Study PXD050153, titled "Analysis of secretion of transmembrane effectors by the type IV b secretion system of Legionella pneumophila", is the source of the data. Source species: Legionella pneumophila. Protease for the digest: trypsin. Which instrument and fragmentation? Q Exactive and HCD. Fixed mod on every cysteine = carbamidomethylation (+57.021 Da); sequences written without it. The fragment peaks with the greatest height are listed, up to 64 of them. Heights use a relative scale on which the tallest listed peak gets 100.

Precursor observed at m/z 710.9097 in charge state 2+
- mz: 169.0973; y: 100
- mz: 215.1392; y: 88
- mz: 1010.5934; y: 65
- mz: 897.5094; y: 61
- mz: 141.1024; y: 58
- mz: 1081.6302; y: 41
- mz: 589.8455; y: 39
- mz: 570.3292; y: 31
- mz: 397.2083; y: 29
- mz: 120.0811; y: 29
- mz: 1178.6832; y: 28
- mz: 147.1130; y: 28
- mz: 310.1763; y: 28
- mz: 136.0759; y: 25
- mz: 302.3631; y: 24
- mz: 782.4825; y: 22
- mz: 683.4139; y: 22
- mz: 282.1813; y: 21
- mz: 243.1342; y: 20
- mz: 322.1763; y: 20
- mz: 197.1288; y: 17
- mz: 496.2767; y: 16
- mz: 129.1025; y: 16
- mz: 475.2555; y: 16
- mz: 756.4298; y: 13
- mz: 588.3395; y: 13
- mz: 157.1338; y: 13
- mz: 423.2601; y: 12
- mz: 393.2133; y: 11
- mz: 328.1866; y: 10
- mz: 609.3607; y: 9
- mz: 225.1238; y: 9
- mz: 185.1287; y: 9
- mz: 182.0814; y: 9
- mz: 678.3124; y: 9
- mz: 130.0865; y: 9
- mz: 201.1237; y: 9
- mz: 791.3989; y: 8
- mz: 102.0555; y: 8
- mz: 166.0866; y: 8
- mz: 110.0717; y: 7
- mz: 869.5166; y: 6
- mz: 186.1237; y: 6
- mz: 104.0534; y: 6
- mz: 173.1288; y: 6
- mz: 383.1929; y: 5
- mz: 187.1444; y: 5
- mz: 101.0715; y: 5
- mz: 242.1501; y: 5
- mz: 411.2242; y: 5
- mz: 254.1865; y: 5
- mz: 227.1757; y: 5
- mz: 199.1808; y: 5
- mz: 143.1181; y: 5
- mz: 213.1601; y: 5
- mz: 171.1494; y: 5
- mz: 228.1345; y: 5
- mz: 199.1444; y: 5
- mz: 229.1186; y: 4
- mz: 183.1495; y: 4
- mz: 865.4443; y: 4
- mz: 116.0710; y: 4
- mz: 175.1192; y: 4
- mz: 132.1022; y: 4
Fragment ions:
147.1130,y1+
310.1763,y2+
423.2601,y3+
570.3292,y4+
683.4139,y5+
782.4825,y6+
897.5094,y7+
1010.5934,y8+
1081.6302,y9+
1178.6832,y10+
589.8455,y10++
243.1342,b2+
411.2242,b4+
129.1025,y1-H2O+
130.0865,y1-NH3+
225.1238,b2-H2O+
322.1763,b3-H2O+
393.2133,b4-H2O+
102.0555,a1+
215.1392,a2+
141.1024,int PA-CO
157.1338,int AI-CO
169.0973,int PA
185.1287,int AI
201.1237,int ID-CO
213.1601,int VI
229.1186,int ID
282.1813,int LPA
328.1866,int IDV
397.2083,int PAID
475.2555,int DVIF
496.2767,int PAIDV
609.3607,int PAIDVI
120.0811,immonium F
136.0759,immonium Y
ID: ELPAIDVIFLYK (0.99)
Explained intensity: 82%; Bonds covered: 10 of 11; Residues whose order the peaks leave open: E1-L2